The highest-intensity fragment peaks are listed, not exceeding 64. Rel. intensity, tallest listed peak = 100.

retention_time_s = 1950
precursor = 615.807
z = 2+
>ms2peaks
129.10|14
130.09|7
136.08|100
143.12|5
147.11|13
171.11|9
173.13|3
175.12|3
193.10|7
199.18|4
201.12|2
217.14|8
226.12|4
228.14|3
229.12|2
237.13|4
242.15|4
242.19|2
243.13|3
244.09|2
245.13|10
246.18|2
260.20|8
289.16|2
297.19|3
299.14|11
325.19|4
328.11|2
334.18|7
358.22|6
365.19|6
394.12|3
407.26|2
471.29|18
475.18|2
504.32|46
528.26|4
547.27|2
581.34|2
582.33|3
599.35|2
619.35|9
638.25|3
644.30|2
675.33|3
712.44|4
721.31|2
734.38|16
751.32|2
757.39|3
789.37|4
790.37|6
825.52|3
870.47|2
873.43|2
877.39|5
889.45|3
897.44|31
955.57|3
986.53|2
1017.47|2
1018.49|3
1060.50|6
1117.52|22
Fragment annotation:
m/z 147.11: y1 +K
m/z 260.20: y2 +L
m/z 407.26: y3 +F
m/z 504.32: y4 +P
m/z 619.35: y5 +D
m/z 734.38: y6 +D
m/z 897.44: y7 +Y
m/z 1060.50: y8 +Y
m/z 1117.52: y9 +G
m/z 171.11: b2 +LG
m/z 334.18: b3 +Y
m/z 129.10: y1-H2O
m/z 130.09: y1-NH3
m/z 242.19: y2-H2O
m/z 143.12: a2
m/z 245.13: int PF
m/z 328.11: int DDP
m/z 358.22: int PFL
m/z 394.12: int YDD
m/z 475.18: int DDPF
m/z 136.08: Y immonium
Shortlist:
1. LGYYDDPFLK	99%
Mods: none; Chemical formula: C60H83N11O17; Calculated monoisotopic mass: 1229.5968 Da; Share of listed intensity explained: 66%; Cleavages seen: 9 of 9
Probably co-isolated: VHQYFNVELIQPGAVK (3+, m/z 614.67): b2 237.13, y2 246.18, b3 365.19, y5 471.29, b4 528.26, y6 599.35, b5 675.33, y7 712.44, b6 789.37, y8 825.52

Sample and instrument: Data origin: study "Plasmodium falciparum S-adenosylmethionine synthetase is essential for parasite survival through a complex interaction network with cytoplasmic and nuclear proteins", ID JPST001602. The study characterises S-adenosylmethionine synthetase (PfSAMS) of Plasmodium falciparum with a conditional knockdown and proximity-dependent biotin identification (BioID). Parasite lines expressing PfSAMS fused to GFP-BirA were biotin-labelled, and biotinylated proteins from schizonts or gametocytes were enriched on streptavidin and compared with controls to define the PfSAMS interaction network. The sample: organism: Plasmodium falciparum; strain: NF54; extract: streptavidin pull-down of biotinylated proteins; method: nanoLC-MS/MS Orbitrap Exploris 480 DDA positive mode. Enzymatic digestion was performed using trypsin. Fragmentation = HCD.